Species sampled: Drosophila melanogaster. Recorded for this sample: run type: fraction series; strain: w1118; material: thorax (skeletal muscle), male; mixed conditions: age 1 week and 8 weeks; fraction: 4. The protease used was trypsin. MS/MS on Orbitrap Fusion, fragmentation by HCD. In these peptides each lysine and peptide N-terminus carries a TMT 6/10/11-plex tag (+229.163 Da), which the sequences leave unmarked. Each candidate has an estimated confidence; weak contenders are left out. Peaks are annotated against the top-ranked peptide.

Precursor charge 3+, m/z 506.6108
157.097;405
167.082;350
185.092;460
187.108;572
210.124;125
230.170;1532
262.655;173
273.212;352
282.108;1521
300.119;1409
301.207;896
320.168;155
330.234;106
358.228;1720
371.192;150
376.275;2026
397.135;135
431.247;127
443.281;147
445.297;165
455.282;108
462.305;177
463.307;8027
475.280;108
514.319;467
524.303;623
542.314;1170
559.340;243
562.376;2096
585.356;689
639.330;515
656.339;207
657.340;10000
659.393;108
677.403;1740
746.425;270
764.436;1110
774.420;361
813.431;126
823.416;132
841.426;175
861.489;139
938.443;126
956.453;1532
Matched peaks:
* 376.275 = y1
* 463.307 = y2
* 562.376 = y3
* 677.403 = y4
* 764.436 = y5
* 861.489 = y6
* 431.247 = y6++
* 301.207 = b1
* 358.228 = b2
* 455.282 = b3
* 542.314 = b4
* 657.340 = b5
* 841.426 = b7
* 956.453 = b8
* 445.297 = y2-H2O
* 659.393 = y4-H2O
* 746.425 = y5-H2O
* 524.303 = b4-H2O
* 639.330 = b5-H2O
* 823.416 = b7-H2O
* 938.443 = b8-H2O
* 273.212 = a1
* 330.234 = a2
* 514.319 = a4
* 813.431 = a7
* 157.097 = internal PS-CO
* 167.082 = internal PS-H2O
* 185.092 = internal PS
* 187.108 = internal VS
* 282.108 = internal PSD-H2O
* 300.119 = internal PSD
* 230.170 = cleaved tag
Candidate: AGPSDPSDVSK
Match confidence: 0.99
Mods: only the fixed ones
Formula: C59[13C]8H110N14[15N]2O23
Theoretical neutral mass: 1516.8139 Da
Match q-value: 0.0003
Protein match: Bent, isoform F (bt, D1YSG0)
Location: 3774-3784
Measured neutral mass: 1516.811 Da
Stretches of unproven order: none